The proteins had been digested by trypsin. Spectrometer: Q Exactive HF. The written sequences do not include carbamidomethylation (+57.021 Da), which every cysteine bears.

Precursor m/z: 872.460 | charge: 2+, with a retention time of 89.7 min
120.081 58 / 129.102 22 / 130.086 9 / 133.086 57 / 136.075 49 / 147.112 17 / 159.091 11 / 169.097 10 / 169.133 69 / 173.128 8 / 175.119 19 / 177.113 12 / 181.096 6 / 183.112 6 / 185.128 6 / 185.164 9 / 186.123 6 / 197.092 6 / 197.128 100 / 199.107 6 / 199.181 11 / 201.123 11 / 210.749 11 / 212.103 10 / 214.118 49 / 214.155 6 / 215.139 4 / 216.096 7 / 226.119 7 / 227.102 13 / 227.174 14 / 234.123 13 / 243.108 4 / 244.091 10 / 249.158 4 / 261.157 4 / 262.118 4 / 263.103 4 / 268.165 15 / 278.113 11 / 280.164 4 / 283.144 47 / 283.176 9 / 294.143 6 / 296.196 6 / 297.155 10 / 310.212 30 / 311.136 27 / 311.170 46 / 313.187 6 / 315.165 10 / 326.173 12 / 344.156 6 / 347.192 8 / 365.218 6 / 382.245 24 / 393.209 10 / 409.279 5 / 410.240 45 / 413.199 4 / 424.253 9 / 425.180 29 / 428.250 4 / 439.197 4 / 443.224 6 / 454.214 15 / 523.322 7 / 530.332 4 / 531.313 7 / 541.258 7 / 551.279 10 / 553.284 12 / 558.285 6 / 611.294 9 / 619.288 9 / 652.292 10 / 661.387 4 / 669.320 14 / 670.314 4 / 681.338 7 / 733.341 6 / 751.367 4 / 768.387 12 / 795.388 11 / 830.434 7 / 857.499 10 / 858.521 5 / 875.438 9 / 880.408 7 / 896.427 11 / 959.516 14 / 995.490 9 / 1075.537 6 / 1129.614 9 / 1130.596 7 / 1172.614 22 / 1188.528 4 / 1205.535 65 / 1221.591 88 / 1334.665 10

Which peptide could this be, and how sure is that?
1) VNPVIPEVTNQVCFK [near certain]

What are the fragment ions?
  120.081 imm(F)
  129.102 y1-H2O
  130.086 y1-NH3
  147.112 y1
  186.123 a2
  197.092 b2-NH3
  214.118 b2
  283.176 a3
  294.143 b3-NH3
  297.155 int(VTN-H2O)
  310.212 int(PVI)
  311.170 b3
  315.165 int(VTN)
  326.173 int(PEV)
  344.156 int(TNQ)
  382.245 a4
  393.209 b4-NH3
  410.240 b4
  424.253 int(NPVI)
  443.224 int(VTNQ)
  454.214 y3
  523.322 b5
  541.258 int(PEVTN)
  553.284 y4
  611.294 y10^2
  669.320 int(PEVTNQ)
  681.338 y5
  795.388 y6
  896.427 y7
  995.490 y8
  1221.591 y10
  1334.665 y11

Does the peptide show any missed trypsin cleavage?
No missed cleavages.

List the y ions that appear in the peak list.
y1, y3, y4, y5, y6, y7, y8, y10 and y11.

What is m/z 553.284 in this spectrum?
The peak at m/z 553.284 belongs to y4, i.e. the last 4 residues (VCFK), charge 1+.

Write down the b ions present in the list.
b2, b3, b4 and b5.